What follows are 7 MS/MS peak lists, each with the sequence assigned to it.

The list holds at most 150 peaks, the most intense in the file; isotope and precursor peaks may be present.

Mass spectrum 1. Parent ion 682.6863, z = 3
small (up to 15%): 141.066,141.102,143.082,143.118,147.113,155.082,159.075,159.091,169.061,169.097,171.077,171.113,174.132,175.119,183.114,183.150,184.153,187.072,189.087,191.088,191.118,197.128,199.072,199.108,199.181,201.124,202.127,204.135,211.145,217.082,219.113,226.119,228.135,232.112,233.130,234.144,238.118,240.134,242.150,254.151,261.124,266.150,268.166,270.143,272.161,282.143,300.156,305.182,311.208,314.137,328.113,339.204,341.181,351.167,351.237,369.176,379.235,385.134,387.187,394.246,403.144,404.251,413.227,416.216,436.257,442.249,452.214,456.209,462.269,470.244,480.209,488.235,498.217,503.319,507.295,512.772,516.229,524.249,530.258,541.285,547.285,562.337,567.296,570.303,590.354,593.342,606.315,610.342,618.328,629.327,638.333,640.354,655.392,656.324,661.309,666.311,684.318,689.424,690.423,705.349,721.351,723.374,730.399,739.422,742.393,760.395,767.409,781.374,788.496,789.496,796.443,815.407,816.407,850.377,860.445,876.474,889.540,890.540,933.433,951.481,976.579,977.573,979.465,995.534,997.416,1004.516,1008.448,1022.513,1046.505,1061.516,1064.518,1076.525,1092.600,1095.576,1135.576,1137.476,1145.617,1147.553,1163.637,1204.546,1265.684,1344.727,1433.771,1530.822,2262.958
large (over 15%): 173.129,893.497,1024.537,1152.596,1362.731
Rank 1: EGISEPAPIGAMPGVVQHTR
Certainty: very strong
Assigned peaks:
175.12	y1
413.23	y3
541.29	y4
640.35	y5
739.42	y6
796.44	y7
893.50	y8
1024.54	y9
512.77	y9++
1095.58	y10
1152.60	y11
1265.68	y12
1362.73	y13
1433.77	y14
1530.82	y15
187.07	b2
300.16	b3
387.19	b4
516.23	b5
684.32	b7
781.37	b8
951.48	b10
1022.51	b11
876.47	y8-NH3
1135.58	y11-NH3
1344.73	y13-H2O
169.06	b2-H2O
282.14	b3-H2O
369.18	b4-H2O
498.22	b5-H2O
666.31	b7-H2O
1004.52	b11-H2O
159.08	a2
272.16	a3
488.24	a5
656.32	a7
141.10	int PA-CO
143.12	int GI-CO
155.08	int PG
169.10	int PA
171.11	int GI
173.13	int IS-CO
183.11	int IS-H2O
183.15	int PI-CO
189.09	int SE-CO
199.07	int SE-H2O
201.12	int IS
211.15	int PI
217.08	int SE
228.14	int VQ
242.15	int IGA
254.15	int PGV
266.15	int PAP
268.17	int PIG
314.14	int SEP
339.20	int APIG
379.24	int PAPI
436.26	int PAPIG
470.24	int PIGAM
507.30	int PAPIGA
567.30	int PIGAMP
174.13	int IS-CO isotope
184.15	int PI-CO isotope
202.13	int IS isotope

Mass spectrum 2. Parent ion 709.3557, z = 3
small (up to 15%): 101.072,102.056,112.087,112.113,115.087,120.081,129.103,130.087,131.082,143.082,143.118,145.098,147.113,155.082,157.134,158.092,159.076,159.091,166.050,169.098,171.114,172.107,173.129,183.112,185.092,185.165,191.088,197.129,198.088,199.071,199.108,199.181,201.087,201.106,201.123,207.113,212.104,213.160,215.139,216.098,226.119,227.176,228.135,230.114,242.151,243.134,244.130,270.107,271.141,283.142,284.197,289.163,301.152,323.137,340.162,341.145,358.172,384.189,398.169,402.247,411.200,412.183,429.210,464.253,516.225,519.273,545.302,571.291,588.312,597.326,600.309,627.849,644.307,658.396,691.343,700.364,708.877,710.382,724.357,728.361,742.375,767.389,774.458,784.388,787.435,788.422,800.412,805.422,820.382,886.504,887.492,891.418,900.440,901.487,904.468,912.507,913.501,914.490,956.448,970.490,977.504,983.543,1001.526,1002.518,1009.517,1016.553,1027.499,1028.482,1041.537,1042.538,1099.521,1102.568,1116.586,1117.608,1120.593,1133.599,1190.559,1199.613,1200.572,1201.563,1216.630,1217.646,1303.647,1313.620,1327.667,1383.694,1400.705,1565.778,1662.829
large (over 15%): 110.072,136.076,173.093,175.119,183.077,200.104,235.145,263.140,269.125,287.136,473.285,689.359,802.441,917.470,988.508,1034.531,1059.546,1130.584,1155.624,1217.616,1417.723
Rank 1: TAAEAVQAAITAHAEATEQSR
Certainty: strong
Assigned peaks:
175.12	y1
691.34	y6
820.38	y7
891.42	y8
1028.48	y9
1099.52	y10
1200.57	y11
728.36	y14++
173.09	b2
244.13	b3
742.38	b8
158.09	y1-NH3
1565.78	y15-H2O
155.08	b2-H2O
226.12	b3-H2O
724.36	b8-H2O
1417.72	b15-H2O
145.10	a2
271.14	int QAA
101.07	imm. Q
102.06	imm. E
110.07	imm. H
112.09	imm. R-NH3

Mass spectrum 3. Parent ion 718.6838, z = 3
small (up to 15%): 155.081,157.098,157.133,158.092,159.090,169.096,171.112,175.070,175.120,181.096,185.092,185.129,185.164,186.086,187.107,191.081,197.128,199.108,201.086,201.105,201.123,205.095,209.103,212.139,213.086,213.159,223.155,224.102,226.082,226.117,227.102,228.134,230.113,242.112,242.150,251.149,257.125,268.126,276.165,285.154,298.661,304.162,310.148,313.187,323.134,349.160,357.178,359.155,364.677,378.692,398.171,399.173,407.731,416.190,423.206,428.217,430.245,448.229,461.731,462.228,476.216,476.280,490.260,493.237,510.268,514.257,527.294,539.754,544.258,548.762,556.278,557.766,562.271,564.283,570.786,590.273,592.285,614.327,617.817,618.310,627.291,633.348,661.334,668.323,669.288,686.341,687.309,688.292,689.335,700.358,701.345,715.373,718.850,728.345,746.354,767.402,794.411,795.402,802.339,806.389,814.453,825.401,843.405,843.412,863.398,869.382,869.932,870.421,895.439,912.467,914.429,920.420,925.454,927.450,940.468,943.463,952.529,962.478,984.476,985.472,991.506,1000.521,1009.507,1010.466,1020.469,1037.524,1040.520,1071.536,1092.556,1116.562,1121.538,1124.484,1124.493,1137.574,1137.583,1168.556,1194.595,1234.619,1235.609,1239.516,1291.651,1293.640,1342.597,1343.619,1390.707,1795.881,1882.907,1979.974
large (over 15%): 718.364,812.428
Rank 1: SSPSGPGGHVGPPPMPTSPPASR
Certainty: very strong
Assigned peaks:
175.12	y1
430.25	y4
527.29	y5
614.33	y6
715.37	y7
812.43	y8
943.46	y9
1040.52	y10
1137.57	y11
1234.62	y12
617.82	y12++
1291.65	y13
1390.71	y14
869.93	y18++
1795.88	y19
1882.91	y20
1979.97	y21
175.07	b2
359.16	b4
863.40	b10
920.42	b11
557.77	b13++
1342.60	b15
158.09	y1-NH3
510.27	y5-NH3
298.66	y6-H2O++
794.41	y8-H2O
795.40	y8-NH3
925.45	y9-H2O
398.17	b5-H2O
423.21	b10-H2O++
548.76	b13-H2O++
155.08	int GP
157.10	int VG
169.10	int PA
171.11	int PT-CO
181.10	int PT-H2O
185.09	int SP
199.11	int PT
224.10	int PSG-H2O
242.11	int PSG
349.16	int PGGH
448.23	int PGGHV

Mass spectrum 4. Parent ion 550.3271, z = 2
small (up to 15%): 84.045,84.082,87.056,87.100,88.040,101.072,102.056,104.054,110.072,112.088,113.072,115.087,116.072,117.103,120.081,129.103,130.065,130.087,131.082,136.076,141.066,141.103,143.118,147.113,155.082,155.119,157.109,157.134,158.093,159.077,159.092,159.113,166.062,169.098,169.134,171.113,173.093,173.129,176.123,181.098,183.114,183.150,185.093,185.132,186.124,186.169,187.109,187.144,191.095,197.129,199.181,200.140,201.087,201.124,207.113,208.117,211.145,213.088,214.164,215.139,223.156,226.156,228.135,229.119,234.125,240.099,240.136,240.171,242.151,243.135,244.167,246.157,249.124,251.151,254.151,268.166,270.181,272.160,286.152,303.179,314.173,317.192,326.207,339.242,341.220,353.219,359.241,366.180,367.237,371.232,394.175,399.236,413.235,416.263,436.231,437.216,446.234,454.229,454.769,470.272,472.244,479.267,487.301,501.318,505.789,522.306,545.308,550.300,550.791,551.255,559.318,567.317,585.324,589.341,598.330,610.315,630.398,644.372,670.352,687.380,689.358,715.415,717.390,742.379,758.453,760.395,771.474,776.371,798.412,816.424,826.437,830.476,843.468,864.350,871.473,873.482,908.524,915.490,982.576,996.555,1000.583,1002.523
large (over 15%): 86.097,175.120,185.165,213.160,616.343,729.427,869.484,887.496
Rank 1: VIGTIEAIQR
Certainty: very strong
Assigned peaks:
175.12	y1
303.18	y2
416.26	y3
487.30	y4
616.34	y5
729.43	y6
830.48	y7
887.50	y8
1000.58	y9
213.16	b2
270.18	b3
371.23	b4
157.11	y1-H2O
158.09	y1-NH3
286.15	y2-NH3
399.24	y3-NH3
470.27	y4-NH3
598.33	y5-H2O
869.48	y8-H2O
982.58	y9-H2O
353.22	b4-H2O
185.17	a2
131.08	int GT-CO
141.07	int GT-H2O
143.12	int IG-CO
159.08	int GT
171.11	int IG
173.09	int EA-CO
187.14	int TI-CO
197.13	int TI-H2O
201.09	int EA
215.14	int TI
242.15	int IQ
243.14	int IE
254.15	int IGT-H2O
272.16	int IGT
314.17	int IEA
84.05	imm. E-H2O
86.10	imm. L/I
101.07	imm. Q
102.06	imm. E
112.09	imm. R-NH3
87.10	imm. L/I isotope
176.12	y1 isotope
186.17	a2 isotope
214.16	b2 isotope

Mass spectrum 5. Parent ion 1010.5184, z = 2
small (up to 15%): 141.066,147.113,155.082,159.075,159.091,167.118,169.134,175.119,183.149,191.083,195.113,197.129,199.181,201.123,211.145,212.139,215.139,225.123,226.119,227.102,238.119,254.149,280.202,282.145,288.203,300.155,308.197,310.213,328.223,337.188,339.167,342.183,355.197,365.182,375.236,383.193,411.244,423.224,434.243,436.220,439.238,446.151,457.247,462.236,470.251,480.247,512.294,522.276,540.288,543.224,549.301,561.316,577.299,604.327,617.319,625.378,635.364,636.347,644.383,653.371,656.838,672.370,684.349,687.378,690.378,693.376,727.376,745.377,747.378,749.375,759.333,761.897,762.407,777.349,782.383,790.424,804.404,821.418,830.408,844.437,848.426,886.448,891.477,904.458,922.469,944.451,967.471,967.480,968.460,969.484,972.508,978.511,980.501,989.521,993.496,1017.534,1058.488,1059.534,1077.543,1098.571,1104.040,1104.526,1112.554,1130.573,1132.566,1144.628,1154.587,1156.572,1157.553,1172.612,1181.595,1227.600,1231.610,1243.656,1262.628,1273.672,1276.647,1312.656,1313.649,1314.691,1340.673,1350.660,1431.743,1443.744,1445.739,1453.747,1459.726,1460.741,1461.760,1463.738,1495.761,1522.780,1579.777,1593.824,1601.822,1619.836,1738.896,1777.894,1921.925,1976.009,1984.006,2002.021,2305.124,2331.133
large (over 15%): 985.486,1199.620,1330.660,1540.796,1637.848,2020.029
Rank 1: (pyro)-QIGTPPLMTLHTGEWSIR
Certainty: very strong
Assigned peaks:
175.12	y1
288.20	y2
375.24	y3
561.32	y4
747.38	y6
848.43	y7
985.49	y8
1098.57	y9
1199.62	y10
1443.74	y12
1540.80	y13
1637.85	y14
1738.90	y15
225.12	b2
282.15	b3
383.19	b4
480.25	b5
577.30	b6
690.38	b7
821.42	b8
922.47	b9
1172.61	b11
1273.67	b12
1459.73	b14
967.47	y8-H2O
968.46	y8-NH3
1522.78	y13-H2O
761.90	y13-H2O++
1619.84	y14-H2O
1777.89	y16-H2O
365.18	b4-H2O
462.24	b5-H2O
672.37	b7-H2O
804.40	b8-NH3
904.46	b9-H2O
1313.65	b13-NH3
656.84	b13-H2O++
197.13	a2
254.15	a3
355.20	a4
549.30	a6
2020.03	parent
141.07	int GT-H2O
159.08	int GT
167.12	int PP-CO
183.15	int PL-CO
195.11	int PP
201.12	int SI
211.15	int PL
215.14	int TL
308.20	int PPL
342.18	int PLM
439.24	int PPLM
540.29	int PPLMT
653.37	int PPLMTL
693.38	int PLMTLH
159.09	imm. W
1460.74	b14 isotope

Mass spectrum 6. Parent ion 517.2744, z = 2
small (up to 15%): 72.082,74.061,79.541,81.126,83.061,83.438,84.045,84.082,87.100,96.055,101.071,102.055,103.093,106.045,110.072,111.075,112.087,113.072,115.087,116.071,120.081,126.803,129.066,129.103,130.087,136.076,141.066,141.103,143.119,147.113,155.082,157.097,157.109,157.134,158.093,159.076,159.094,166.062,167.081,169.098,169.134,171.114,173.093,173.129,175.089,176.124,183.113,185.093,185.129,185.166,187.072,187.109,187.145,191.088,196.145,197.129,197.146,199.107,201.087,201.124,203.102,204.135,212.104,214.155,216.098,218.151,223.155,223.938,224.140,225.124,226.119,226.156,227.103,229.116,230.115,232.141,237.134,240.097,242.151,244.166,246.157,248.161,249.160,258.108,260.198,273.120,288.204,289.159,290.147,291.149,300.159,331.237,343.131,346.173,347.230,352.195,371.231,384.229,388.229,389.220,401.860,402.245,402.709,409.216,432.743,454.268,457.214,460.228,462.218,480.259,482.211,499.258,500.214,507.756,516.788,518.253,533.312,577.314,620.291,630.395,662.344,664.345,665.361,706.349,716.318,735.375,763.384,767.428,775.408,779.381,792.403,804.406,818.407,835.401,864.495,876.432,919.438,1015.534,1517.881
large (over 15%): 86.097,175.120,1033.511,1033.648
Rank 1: QLGASPAAYR
Certainty: strong
Assigned peaks:
175.12	y1
480.26	y4
577.31	y5
289.16	y5++
664.35	y6
735.38	y7
792.40	y8
242.15	b2
157.11	y1-H2O
158.09	y1-NH3
224.14	b2-H2O
225.12	b2-NH3
101.07	a1
214.16	a2
216.10	int GAS
84.05	imm. Q-NH3
86.10	imm. L/I
112.09	imm. R-NH3
136.08	imm. Y
87.10	imm. L/I isotope
176.12	y1 isotope

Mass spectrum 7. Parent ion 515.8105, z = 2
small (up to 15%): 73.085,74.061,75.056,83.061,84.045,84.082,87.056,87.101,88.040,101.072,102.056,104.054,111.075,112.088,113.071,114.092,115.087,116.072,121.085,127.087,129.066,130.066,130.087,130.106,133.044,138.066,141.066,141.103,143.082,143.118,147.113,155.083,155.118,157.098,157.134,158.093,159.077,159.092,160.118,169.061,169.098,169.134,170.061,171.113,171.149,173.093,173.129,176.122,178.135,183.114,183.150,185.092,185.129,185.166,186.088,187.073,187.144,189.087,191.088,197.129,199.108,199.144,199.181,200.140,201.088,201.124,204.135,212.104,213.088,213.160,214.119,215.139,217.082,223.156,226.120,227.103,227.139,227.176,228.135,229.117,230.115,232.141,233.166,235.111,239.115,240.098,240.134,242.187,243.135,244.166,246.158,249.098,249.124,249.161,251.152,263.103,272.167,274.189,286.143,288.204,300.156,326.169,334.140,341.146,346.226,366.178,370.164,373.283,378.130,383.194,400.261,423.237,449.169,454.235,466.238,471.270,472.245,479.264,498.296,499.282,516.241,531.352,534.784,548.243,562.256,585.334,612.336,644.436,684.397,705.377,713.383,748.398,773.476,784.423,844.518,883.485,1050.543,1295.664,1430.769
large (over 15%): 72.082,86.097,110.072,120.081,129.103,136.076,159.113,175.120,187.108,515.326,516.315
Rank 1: SVAEISALLK
Certainty: very strong
Assigned peaks:
147.11	y1
373.28	y3
531.35	y5
644.44	y6
773.48	y7
844.52	y8
187.11	b2
129.10	y1-H2O
130.09	y1-NH3
242.19	y2-H2O
169.10	b2-H2O
240.13	b3-H2O
159.11	a2
300.16	int VAE
72.08	imm. V
84.05	imm. E-H2O
84.08	imm. K-NH3
86.10	imm. L/I
102.06	imm. E
73.09	imm. V isotope
87.10	imm. L/I isotope
130.11	y1-H2O isotope
160.12	a2 isotope

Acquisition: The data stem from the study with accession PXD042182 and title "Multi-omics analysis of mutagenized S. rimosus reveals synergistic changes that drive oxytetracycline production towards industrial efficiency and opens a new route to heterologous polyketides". Sample: Streptomyces rimosus subsp. rimosus. Proteins were digested with trypsin. Data were collected on Q Exactive HF. Charge deconvolution was applied to those fragments whose charge was readable.